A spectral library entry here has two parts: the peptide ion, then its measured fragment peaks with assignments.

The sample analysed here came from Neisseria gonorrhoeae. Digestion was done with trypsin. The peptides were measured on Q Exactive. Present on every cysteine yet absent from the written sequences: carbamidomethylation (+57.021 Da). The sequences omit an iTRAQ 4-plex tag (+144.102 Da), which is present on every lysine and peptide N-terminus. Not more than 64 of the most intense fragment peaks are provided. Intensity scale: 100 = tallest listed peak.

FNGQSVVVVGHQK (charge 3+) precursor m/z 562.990
110.072 22% = imm H, 136.076 10%, 145.109 46% = cleaved tag,
163.119 7%, 171.149 7%, 175.119 10%,
195.088 13% = int. GH, 216.183 9%, 227.214 59%,
231.215 66%, 233.222 89%, 244.178 12%,
273.168 11%, 291.215 73% = y1, 292.177 11% = b1,
317.168 8%, 356.714 6% = y5^2+, 362.252 8%,
378.179 8%, 401.263 20% = y2-H2O, 402.247 46% = y2-NH3,
406.217 7% = b2, 419.274 40% = y2, 426.283 8%,
459.306 44%, 463.242 16% = b3, 480.268 18%,
494.275 14%, 498.795 7%, 521.292 7%,
556.333 41% = y3, 570.339 12%, 578.313 8%,
591.301 49% = b4, 613.354 69% = y4, 623.317 10%,
632.318 16%, 643.295 9%, 650.341 13% = a5,
660.323 90% = b5-H2O, 678.333 80% = b5, 698.289 11%,
712.422 40% = y5, 722.383 16%, 731.396 11%,
749.406 12% = a6, 759.390 56% = b6-H2O, 777.401 54% = b6,
811.495 25% = y6, 853.424 30%, 876.470 51% = b7,
881.466 7%, 910.564 15% = y7, 963.472 7%,
964.453 19%, 975.540 8% = b8, 981.484 74%,
984.524 13%, 1060.639 16%, 1101.587 31%,
1108.557 16%, 1125.593 100%, 1545.790 10%,
1689.876 30%
Est. probability: 0.99

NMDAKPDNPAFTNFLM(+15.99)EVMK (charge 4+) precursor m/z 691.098
110.072 11%, 120.081 40% = imm F, 136.076 21%,
145.109 33% = cleaved tag, 159.091 18%, 163.120 13%,
175.119 12%, 228.183 7%, 229.209 48%,
231.214 59%, 233.221 65%, 244.178 8%,
258.194 11%, 291.215 100% = y1, 301.140 8%,
348.237 7%, 361.186 6%, 362.252 12%,
390.283 25%, 404.299 9%, 413.203 11%,
413.263 12%, 422.256 42% = y2, 424.731 9% = b5^2+,
458.275 11%, 461.323 8%, 503.366 15%,
505.220 13% = b3, 521.326 18% = y3, 543.330 6%,
553.309 7%, 557.342 24%, 573.312 14%,
574.403 13%, 618.305 7%, 632.351 7% = y4-H2O,
644.354 9%, 650.367 19% = y4, 658.349 7%,
663.326 7% = b10-NH3^2+, 701.374 49%, 733.403 22% = y5-CH4SO,
734.886 7%, 795.904 7%, 797.399 11% = y5,
803.410 6%, 848.449 18% = b5, 859.464 20%,
887.453 21%, 889.507 9%, 957.523 12%,
1060.548 34%, 1117.686 26%, 1174.572 75% = b8,
1192.618 6%, 1271.629 21% = b9, 1305.710 8%,
1342.666 71% = b10, 1461.757 11%, 1489.727 22% = b11,
1572.768 26% = b12-H2O, 1704.823 22% = b13, 1851.892 9% = b14,
2071.022 23%
Est. probability: 0.99

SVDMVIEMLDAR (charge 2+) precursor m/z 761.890
110.072 5%, 112.087 2% = imm R-NH3, 120.081 5%,
136.076 3%, 145.109 17% = cleaved tag, 158.092 9% = y1-NH3,
163.119 3%, 175.119 23% = y1, 187.108 3%,
204.147 14% = a1, 214.131 3%, 229.133 6% = y2-NH3,
229.208 29%, 231.215 31%, 232.142 29% = b1,
233.222 40%, 243.134 6% = int. IE, 246.156 96% = y2,
247.074 3% = int. DM, 269.113 3%, 291.215 8%,
302.134 6%, 303.214 7% = a2, 331.210 11% = b2,
340.150 2%, 342.201 3% = int. VIE, 344.156 4% = y3-NH3,
346.143 7% = int. VDM, 348.237 4%, 360.159 3% = int. MLD,
361.185 4% = y3, 374.174 4% = int. IEM, 433.176 3%,
445.243 3%, 446.237 100% = b3, 457.240 3% = y4-NH3,
473.242 3% = int. MVIE, 474.268 3% = y4, 549.283 8% = a4,
577.277 46% = b4, 588.276 5% = y5-NH3, 605.306 19% = y5,
648.349 5% = a5, 665.325 2%, 676.345 38% = b5,
734.351 15% = y6, 743.143 4%, 751.384 3%,
789.429 10% = b6, 847.434 34% = y7, 918.473 15% = b7,
946.503 27% = y8, 1016.503 4%, 1049.514 3% = b8,
1077.543 52% = y9, 1192.571 35% = y10, 1277.612 2%,
1291.640 27% = y11, 1378.669 72%, 1380.674 3%,
1381.664 5%, 1522.772 57% = precursor, 2029.981 2%,
2144.079 4%
Est. probability: 0.99

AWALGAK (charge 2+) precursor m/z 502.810
118.118 1%, 130.065 5%, 132.080 2%,
145.109 37% = cleaved tag, 157.134 1% = int. AL-CO, 158.096 1%,
159.092 10% = imm W, 162.135 1%, 185.128 2% = int. AL,
187.086 4%, 188.151 38% = a1, 216.147 43% = b1,
227.214 56%, 228.183 6%, 230.128 8% = int. WA-CO,
233.221 92%, 242.149 5% = int. ALG, 246.193 4%,
258.124 18% = int. WA, 291.215 69% = y1, 316.211 1%,
329.161 9%, 344.204 3%, 352.150 1%,
362.252 37% = y2, 374.232 8% = a2, 384.234 4%,
400.223 1%, 402.225 27% = b2, 417.269 1%,
419.273 100% = y3, 420.818 1%, 423.198 2%,
438.830 3%, 445.268 8% = a3, 459.293 1%,
471.268 1%, 473.263 46% = b3, 514.347 1% = y4-H2O,
530.352 2%, 532.358 78% = y4, 568.357 4%,
579.416 2%, 585.385 1%, 586.349 7% = b4,
602.399 2%, 603.394 75% = y5, 643.364 8% = b5,
714.405 2% = b6, 741.684 4%, 742.023 1%,
742.862 10%, 742.995 2%, 743.749 2%,
744.123 3%, 772.446 2% = y6-NH3, 789.473 51% = y6,
835.541 3%, 842.506 2%, 858.519 2%,
860.511 73%, 982.509 1%, 1002.607 3%,
1004.614 64% = precursor
Est. probability: 0.99

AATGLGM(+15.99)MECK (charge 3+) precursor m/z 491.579
110.072 53%, 124.040 7%, 136.076 6%,
145.109 34% = cleaved tag, 156.077 16%, 163.120 47%,
175.119 9%, 188.072 5%, 188.152 9% = a1,
207.124 10%, 216.147 13% = b1, 227.214 81%,
228.183 8%, 231.215 100%, 235.119 22%,
246.195 5%, 253.129 16%, 287.184 8% = b2,
291.215 73% = y1, 362.252 10%, 370.222 13% = b3-H2O,
388.229 11% = b3, 391.175 5%, 401.228 9%,
402.208 9%, 427.244 16% = b4-H2O, 445.254 81% = b4,
451.247 78% = y2, 467.203 5%, 476.211 7%,
495.199 5%, 501.282 5%, 530.344 20% = a5,
545.328 7%, 558.339 31% = b5, 562.279 33% = y3-H2O,
580.289 26% = y3, 615.359 85% = b6, 616.376 19%,
617.307 5%, 656.305 5%, 664.811 6%,
673.326 24%, 675.314 5%, 698.401 5% = b7-CH4SO,
711.328 34% = y4, 753.442 18%, 762.394 18% = b7,
782.399 18%, 810.386 13%, 811.313 7%,
838.436 11%, 840.473 9%, 862.449 8%,
867.411 37%, 939.418 15%, 1054.450 5%,
1057.396 11%, 1083.519 33%, 1185.486 11%,
1198.563 11%, 1202.559 12%, 1329.590 49%,
1473.691 45%
Est. probability: 0.90